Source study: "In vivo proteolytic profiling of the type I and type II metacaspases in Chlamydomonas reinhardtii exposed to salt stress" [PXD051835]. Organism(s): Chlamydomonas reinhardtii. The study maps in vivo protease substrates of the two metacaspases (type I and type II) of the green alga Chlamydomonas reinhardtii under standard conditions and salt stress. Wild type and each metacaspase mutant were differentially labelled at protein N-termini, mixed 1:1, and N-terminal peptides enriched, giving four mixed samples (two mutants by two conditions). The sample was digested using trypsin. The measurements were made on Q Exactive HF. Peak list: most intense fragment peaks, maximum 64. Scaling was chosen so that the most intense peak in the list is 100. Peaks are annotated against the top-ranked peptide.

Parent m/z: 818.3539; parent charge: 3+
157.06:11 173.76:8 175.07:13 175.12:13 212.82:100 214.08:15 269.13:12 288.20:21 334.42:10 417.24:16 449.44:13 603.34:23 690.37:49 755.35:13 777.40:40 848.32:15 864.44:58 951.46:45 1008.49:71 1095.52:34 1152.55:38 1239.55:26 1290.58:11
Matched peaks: {"1008.49": "y10", "864.44": "y8", "690.37": "y6", "951.46": "y9", "777.40": "y7", "1152.55": "y12", "1095.52": "y11", "1239.55": "y13", "603.34": "y5", "288.20": "y2", "417.24": "y3", "848.32": "b11-H2O", "175.07": "SS internal", "175.12": "y1", "269.13": "b4-H2O", "157.06": "SS-H2O internal"}
Putative peptide: AGASSSSGSSSSSSSSGSGSSSSSVELR (90%)
Mods: none; Chemical formula: C90H153N31O49; Theoretical neutral mass: 2452.0433 Da; Matched intensity: 74%; Bond coverage: 12 of 27; Species: Chlamydomonas reinhardtii; Observed mass: 2452.040 Da; Order taken from the database: A1-S15, S24-V25